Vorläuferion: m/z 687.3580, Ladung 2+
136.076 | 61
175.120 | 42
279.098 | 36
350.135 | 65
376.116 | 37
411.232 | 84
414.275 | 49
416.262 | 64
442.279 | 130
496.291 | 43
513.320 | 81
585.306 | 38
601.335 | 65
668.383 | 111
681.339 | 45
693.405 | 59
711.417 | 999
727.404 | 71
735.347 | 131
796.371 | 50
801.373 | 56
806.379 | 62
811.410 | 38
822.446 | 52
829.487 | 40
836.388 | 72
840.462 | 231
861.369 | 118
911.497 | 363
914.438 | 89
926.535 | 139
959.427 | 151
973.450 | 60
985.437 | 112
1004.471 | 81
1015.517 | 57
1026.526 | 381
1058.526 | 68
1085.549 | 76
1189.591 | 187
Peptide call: LAYDAEPTPLQR, very high
Formula: C61H96N16O20; Theoretical neutral mass: 1372.6987 Da; Matched intensity: 57%; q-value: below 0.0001; Protein match: P-type Cu(+) transporter (BN1205_096110, B6K8Q8); Organism: Toxoplasma gondii; Residues whose order the peaks leave open: L1-A2, P7-T8, L10-Q11
Peak labels: [(136.076, "immonium Y"), (175.120, "y1"), (279.098, "internal-YD"), (350.135, "internal-AYD"), (416.262, "y3"), (496.291, "y4-NH3"), (513.320, "y4"), (693.405, "y6-H2O"), (711.417, "y6"), (822.446, "y7-H2O"), (840.462, "y7"), (911.497, "y8"), (1026.526, "y9"), (1189.591, "y10")]

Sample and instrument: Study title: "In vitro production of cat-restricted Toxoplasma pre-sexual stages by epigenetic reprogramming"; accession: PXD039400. The study's record names Homo sapiens and Toxoplasma gondii RH. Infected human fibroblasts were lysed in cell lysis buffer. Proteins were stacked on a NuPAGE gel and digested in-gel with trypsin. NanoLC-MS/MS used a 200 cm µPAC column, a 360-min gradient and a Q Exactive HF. Recorded for this sample: strain: RH AP2XII-1 mAID / AP2XI-2 mAID; material: infected human foreskin fibroblast cells; genotype: AP2XII-1 and AP2XI-2 conditional double knockdown (auxin-inducible degron); treatment: indole-3-acetic acid (AP2 depletion); time: 48 h; medium: DMEM with 10% fetal bovine serum. The sample was digested using trypsin. Mass spectrometer: Q Exactive HF.